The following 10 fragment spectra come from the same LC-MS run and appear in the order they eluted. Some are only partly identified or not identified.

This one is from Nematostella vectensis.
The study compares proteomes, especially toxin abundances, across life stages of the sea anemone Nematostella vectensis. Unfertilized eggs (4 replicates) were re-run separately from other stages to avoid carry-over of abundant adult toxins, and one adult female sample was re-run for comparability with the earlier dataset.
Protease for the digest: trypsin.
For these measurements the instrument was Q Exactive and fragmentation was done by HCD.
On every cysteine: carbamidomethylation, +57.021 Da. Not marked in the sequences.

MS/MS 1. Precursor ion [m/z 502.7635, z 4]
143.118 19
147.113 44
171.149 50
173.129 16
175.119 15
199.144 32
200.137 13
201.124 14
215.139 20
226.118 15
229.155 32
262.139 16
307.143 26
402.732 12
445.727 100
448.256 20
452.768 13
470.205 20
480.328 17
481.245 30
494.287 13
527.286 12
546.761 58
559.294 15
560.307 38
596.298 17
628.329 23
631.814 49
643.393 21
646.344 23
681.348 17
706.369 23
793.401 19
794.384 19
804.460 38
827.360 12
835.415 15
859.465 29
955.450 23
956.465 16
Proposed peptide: KLDSTTVAVHKDEIYCK as its M+1 isotope, 99%
Modified residues: only the fixed ones | Chemical formula: C87H143N23O29S | Neutral mass: 2007.025 Da (M+1 peak)
Annotation:
143.118 19 unknown
147.113 44 y1
171.149 50 unknown
173.129 16 unknown
175.119 15 unknown
199.144 32 unknown
200.137 13 unknown
201.124 14 unknown
215.139 20 unknown
226.118 15 unknown
229.155 32 unknown
262.139 16 unknown
307.143 26 y2
402.732 12 unknown
445.727 100 unknown
448.256 20 unknown
452.768 13 unknown
470.205 20 y3
480.328 17 unknown
481.245 30 unknown
494.287 13 unknown
527.286 12 b5-H2O
546.761 58 y8++
559.294 15 unknown
560.307 38 unknown
596.298 17 y9++
628.329 23 b6-H2O
631.814 49 y10++
643.393 21 unknown
646.344 23 b6
681.348 17 y11++
706.369 23 unknown
793.401 19 unknown
794.384 19 unknown
804.460 38 unknown
827.360 12 y6
835.415 15 unknown
859.465 29 unknown
955.450 23 y7
956.465 16 unknown

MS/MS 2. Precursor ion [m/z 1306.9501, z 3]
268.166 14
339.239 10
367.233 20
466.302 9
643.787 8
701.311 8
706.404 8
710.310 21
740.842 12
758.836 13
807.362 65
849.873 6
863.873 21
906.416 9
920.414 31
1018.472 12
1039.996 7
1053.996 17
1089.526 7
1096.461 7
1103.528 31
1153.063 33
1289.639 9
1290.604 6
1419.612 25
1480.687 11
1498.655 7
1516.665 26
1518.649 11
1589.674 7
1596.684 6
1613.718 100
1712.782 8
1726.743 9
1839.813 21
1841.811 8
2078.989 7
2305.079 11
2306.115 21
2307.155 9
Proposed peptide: TFLGSNSDYCVHHAHIPVAVVPPPPEHEESQSHKD as its M+1 isotope, 90%
Modified residues: only the fixed ones | Chemical formula: C172H253N49O55S | Neutral mass: 3917.828 Da (M+1 peak)
Annotation:
268.166 14 internal-PVA
339.239 10 unknown
367.233 20 internal-PVAV
466.302 9 internal-PVAVV
643.787 8 unknown
701.311 8 y6
706.404 8 unknown
710.310 21 y12++
740.842 12 unknown
758.836 13 y13++
807.362 65 y14++
849.873 6 unknown
863.873 21 b15++
906.416 9 y16++
920.414 31 b16++
1018.472 12 b18++
1039.996 7 y19++
1053.996 17 b19++
1089.526 7 unknown
1096.461 7 y9
1103.528 31 b20++
1153.063 33 b21++
1289.639 9 b24-H2O++
1290.604 6 unknown
1419.612 25 y12
1480.687 11 unknown
1498.655 7 y13-H2O
1516.665 26 y13
1518.649 11 b13
1589.674 7 b14
1596.684 6 y14-NH3
1613.718 100 y14
1712.782 8 y15
1726.743 9 b15
1839.813 21 b16
1841.811 8 unknown
2078.989 7 y19
2305.079 11 unknown
2306.115 21 unknown
2307.155 9 unknown

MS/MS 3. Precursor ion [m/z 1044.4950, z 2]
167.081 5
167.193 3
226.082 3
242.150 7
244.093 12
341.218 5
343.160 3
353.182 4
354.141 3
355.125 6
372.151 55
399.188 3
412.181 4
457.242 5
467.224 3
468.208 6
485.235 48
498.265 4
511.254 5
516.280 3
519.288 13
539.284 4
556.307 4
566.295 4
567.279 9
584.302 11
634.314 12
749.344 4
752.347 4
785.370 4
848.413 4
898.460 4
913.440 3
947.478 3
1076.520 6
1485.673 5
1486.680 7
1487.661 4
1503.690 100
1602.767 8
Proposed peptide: NEQLVPTNDEVVDDTATAR as its M+1 isotope, 99%
Modified residues: none | Chemical formula: C85H139N25O36 | Neutral mass: 2086.975 Da (M+1 peak)
Annotation:
167.081 5 unknown
167.193 3 unknown
226.082 3 b2-H2O
242.150 7 internal-QL
244.093 12 b2
341.218 5 internal-QLV
343.160 3 unknown
353.182 4 unknown
354.141 3 b3-H2O
355.125 6 b3-NH3
372.151 55 b3
399.188 3 unknown
412.181 4 unknown
457.242 5 a4
467.224 3 b4-H2O
468.208 6 b4-NH3
485.235 48 b4
498.265 4 unknown
511.254 5 unknown
516.280 3 unknown
519.288 13 y5
539.284 4 unknown
556.307 4 a5
566.295 4 b5-H2O
567.279 9 b5-NH3
584.302 11 b5
634.314 12 y6
749.344 4 y7
752.347 4 y14++
785.370 4 unknown
848.413 4 y8
898.460 4 unknown
913.440 3 unknown
947.478 3 y9
1076.520 6 y10
1485.673 5 y14-H2O
1486.680 7 y14-H2O isotope
1487.661 4 unknown
1503.690 100 y14
1602.767 8 y15

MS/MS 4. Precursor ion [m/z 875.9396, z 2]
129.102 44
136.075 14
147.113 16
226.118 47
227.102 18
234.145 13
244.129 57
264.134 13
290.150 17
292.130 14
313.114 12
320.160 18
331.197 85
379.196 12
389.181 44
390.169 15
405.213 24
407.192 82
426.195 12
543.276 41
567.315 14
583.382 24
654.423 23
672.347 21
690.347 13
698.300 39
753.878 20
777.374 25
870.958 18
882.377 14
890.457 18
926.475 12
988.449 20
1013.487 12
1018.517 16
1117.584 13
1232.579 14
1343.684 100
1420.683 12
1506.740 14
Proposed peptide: no reliable match
Neutral mass: 1749.865 Da

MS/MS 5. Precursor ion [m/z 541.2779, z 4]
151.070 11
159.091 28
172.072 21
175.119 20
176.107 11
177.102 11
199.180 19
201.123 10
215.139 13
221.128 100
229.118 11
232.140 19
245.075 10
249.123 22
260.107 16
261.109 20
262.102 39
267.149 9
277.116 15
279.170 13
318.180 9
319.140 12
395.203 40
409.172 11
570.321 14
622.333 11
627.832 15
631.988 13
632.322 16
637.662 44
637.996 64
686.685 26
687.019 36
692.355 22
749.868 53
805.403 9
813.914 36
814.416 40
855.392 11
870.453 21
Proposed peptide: TFGNLKDEDRIFTNLYGR as its M+3 isotope, 85%; or TFGN[Deamidated]LKDEDRIFTNLYGR as its M+2 isotope, 10%
Modified residues: none | Chemical formula: C96H147N27O30 | Neutral mass: 2161.082 Da (M+3 peak)
Annotation, assuming the first:
151.070 11 unknown
159.091 28 unknown
172.072 21 internal-GN
175.119 20 y1
176.107 11 unknown
177.102 11 unknown
199.180 19 unknown
201.123 10 unknown
215.139 13 unknown
221.128 100 a2
229.118 11 unknown
232.140 19 y2
245.075 10 internal-DE
249.123 22 b2
260.107 16 unknown
261.109 20 unknown
262.102 39 unknown
267.149 9 unknown
277.116 15 unknown
279.170 13 unknown
318.180 9 unknown
319.140 12 internal-FGN
395.203 40 y3
409.172 11 unknown
570.321 14 y9++
622.333 11 y5
627.832 15 y10++
631.988 13 unknown
632.322 16 unknown
637.662 44 y16+++
637.996 64 y16+++ isotope
686.685 26 y17+++
687.019 36 y17+++ isotope
692.355 22 y11++
749.868 53 y12++
805.403 9 y13-NH3++
813.914 36 y13++
814.416 40 y13++ isotope
855.392 11 unknown
870.453 21 y7

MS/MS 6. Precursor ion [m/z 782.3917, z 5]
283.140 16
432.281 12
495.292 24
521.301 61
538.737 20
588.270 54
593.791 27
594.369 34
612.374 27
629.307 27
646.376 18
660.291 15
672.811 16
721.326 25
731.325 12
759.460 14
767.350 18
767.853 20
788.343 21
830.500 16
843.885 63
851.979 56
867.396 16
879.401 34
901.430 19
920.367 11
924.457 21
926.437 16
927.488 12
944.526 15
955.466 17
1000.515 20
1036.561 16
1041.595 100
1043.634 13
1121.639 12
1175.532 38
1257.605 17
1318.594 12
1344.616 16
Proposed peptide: HKNPEDPEEVPGGFVSDCNKDSLTVIPNALVDITAK as its M+2 isotope, 90%
Modified residues: only the fixed ones | Chemical formula: C169H269N45O59S | Neutral mass: 3906.922 Da (M+2 peak)
Annotation:
283.140 16 internal-PNA
432.281 12 y4
495.292 24 internal-PNALV
521.301 61 y10++
538.737 20 b9++
588.270 54 b10++
593.791 27 unknown
594.369 34 unknown
612.374 27 unknown
629.307 27 unknown
646.376 18 y6
660.291 15 unknown
672.811 16 unknown
721.326 25 b6
731.325 12 unknown
759.460 14 y7
767.350 18 b14++
767.853 20 b14++ isotope
788.343 21 unknown
830.500 16 y8
843.885 63 unknown
851.979 56 unknown
867.396 16 unknown
879.401 34 unknown
901.430 19 unknown
920.367 11 unknown
924.457 21 unknown
926.437 16 unknown
927.488 12 unknown
944.526 15 unknown
955.466 17 unknown
1000.515 20 unknown
1036.561 16 y19++
1041.595 100 y10
1043.634 13 unknown
1121.639 12 unknown
1175.532 38 b10
1257.605 17 unknown
1318.594 12 b24-NH3++
1344.616 16 unknown

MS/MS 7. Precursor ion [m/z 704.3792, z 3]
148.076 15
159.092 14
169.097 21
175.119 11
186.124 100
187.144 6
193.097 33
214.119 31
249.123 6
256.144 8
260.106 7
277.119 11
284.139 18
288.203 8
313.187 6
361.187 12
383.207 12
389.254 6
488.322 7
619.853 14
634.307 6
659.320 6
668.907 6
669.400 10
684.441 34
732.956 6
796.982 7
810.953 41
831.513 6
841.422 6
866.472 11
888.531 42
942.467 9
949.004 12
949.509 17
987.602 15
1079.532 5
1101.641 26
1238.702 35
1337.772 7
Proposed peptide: NVFEPWVHNVGFPVVTIR as its M+1 isotope, 99%
Modified residues: none | Chemical formula: C101H148N26O24 | Neutral mass: 2110.116 Da (M+1 peak)
Annotation:
148.076 15 unknown
159.092 14 imm W
169.097 21 unknown
175.119 11 y1
186.124 100 a2
187.144 6 unknown
193.097 33 unknown
214.119 31 b2
249.123 6 internal-FE-CO
256.144 8 internal-PW-CO
260.106 7 unknown
277.119 11 internal-FE
284.139 18 internal-PW
288.203 8 y2
313.187 6 unknown
361.187 12 b3
383.207 12 internal-PWV
389.254 6 y3
488.322 7 y4
619.853 14 y11++
634.307 6 internal-PWVHN
659.320 6 unknown
668.907 6 unknown
669.400 10 unknown
684.441 34 y6
732.956 6 unknown
796.982 7 unknown
810.953 41 y14++
831.513 6 y7
841.422 6 unknown
866.472 11 y15-H2O++
888.531 42 y8
942.467 9 unknown
949.004 12 y16++
949.509 17 y16++ isotope
987.602 15 y9
1079.532 5 unknown
1101.641 26 y10
1238.702 35 y11
1337.772 7 y12

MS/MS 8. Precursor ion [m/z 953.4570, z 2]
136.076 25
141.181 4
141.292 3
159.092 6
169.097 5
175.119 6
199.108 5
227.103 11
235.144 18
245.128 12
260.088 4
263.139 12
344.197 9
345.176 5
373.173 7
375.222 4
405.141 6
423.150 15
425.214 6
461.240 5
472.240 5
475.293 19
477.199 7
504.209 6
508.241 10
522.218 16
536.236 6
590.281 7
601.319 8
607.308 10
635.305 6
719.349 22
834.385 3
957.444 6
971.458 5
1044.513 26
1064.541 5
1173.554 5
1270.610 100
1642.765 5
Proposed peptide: VYGSDIPEPIDFFYSR as its M+1 isotope, 99%
Modified residues: none | Chemical formula: C90H125N19O27 | Neutral mass: 1904.899 Da (M+1 peak)
Annotation:
136.076 25 imm Y
141.181 4 unknown
141.292 3 unknown
159.092 6 unknown
169.097 5 unknown
175.119 6 y1
199.108 5 internal-PE-CO
227.103 11 internal-PE
235.144 18 a2
245.128 12 b2-H2O
260.088 4 internal-GSD
263.139 12 b2
344.197 9 unknown
345.176 5 unknown
373.173 7 internal-GSDI
375.222 4 unknown
405.141 6 unknown
423.150 15 internal-YGSD
425.214 6 y3
461.240 5 unknown
472.240 5 unknown
475.293 19 unknown
477.199 7 unknown
504.209 6 b5-H2O
508.241 10 unknown
522.218 16 b5
536.236 6 unknown
590.281 7 unknown
601.319 8 unknown
607.308 10 a6
635.305 6 b6
719.349 22 y5
834.385 3 y6
957.444 6 unknown
971.458 5 unknown
1044.513 26 y8
1064.541 5 unknown
1173.554 5 y9
1270.610 100 y10
1642.765 5 y14

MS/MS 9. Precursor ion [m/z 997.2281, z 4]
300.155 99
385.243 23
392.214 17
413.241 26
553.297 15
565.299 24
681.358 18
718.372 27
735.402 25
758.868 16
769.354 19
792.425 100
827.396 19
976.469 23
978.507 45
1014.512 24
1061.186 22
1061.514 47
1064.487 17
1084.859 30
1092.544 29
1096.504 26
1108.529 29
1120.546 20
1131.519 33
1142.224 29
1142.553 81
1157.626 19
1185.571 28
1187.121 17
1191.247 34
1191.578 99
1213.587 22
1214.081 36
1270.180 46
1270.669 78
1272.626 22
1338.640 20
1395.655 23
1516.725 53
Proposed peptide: IPQDVQWNDIEYMKDHLDFTVDSTNWGGLGDFVK as its M+3 isotope, 90%
Modified residues: none | Chemical formula: C180H260N44O57S | Neutral mass: 3984.883 Da (M+3 peak)
Annotation:
300.155 99 unknown
385.243 23 unknown
392.214 17 unknown
413.241 26 unknown
553.297 15 b5
565.299 24 y5
681.358 18 b6
718.372 27 y7-NH3
735.402 25 y7
758.868 16 unknown
769.354 19 unknown
792.425 100 y8
827.396 19 unknown
976.469 23 unknown
978.507 45 y9
1014.512 24 unknown
1061.186 22 unknown
1061.514 47 unknown
1064.487 17 b26+++
1084.859 30 unknown
1092.544 29 y10
1096.504 26 b9
1108.529 29 unknown
1120.546 20 unknown
1131.519 33 unknown
1142.224 29 unknown
1142.553 81 unknown
1157.626 19 unknown
1185.571 28 unknown
1187.121 17 unknown
1191.247 34 unknown
1191.578 99 b10-H2O
1213.587 22 unknown
1214.081 36 unknown
1270.180 46 unknown
1270.669 78 unknown
1272.626 22 unknown
1338.640 20 b11
1395.655 23 y13
1516.725 53 unknown

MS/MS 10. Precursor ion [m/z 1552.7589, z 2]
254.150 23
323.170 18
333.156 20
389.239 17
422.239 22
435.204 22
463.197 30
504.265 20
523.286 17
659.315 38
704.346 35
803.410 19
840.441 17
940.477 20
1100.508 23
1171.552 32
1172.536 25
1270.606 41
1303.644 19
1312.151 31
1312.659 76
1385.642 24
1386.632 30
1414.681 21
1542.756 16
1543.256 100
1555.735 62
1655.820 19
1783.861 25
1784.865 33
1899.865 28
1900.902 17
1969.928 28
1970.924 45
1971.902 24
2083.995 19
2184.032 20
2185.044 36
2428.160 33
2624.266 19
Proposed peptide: QFGFPVGSVTLADEVGLDVACHVAEDLEK as its M+2 isotope, 98%
Modified residues: only the fixed ones | Chemical formula: C137H212N34O46S | Neutral mass: 3103.503 Da (M+2 peak)
Annotation:
254.150 23 internal-PVG
323.170 18 unknown
333.156 20 b3
389.239 17 y3
422.239 22 unknown
435.204 22 unknown
463.197 30 b4-NH3
504.265 20 y4
523.286 17 unknown
659.315 38 b6-NH3
704.346 35 y6
803.410 19 y7
840.441 17 unknown
940.477 20 y8
1100.508 23 y9
1171.552 32 y10
1172.536 25 unknown
1270.606 41 y11
1303.644 19 y25-NH3++
1312.151 31 y25++
1312.659 76 y25++ isotope
1385.642 24 y12
1386.632 30 unknown
1414.681 21 unknown
1542.756 16 parent-H2O++
1543.256 100 parent-NH3++
1555.735 62 y14
1655.820 19 unknown
1783.861 25 y16
1784.865 33 y16 isotope
1899.865 28 unknown
1900.902 17 unknown
1969.928 28 y18
1970.924 45 y18 isotope
1971.902 24 unknown
2083.995 19 unknown
2184.032 20 y20
2185.044 36 y20 isotope
2428.160 33 unknown
2624.266 19 unknown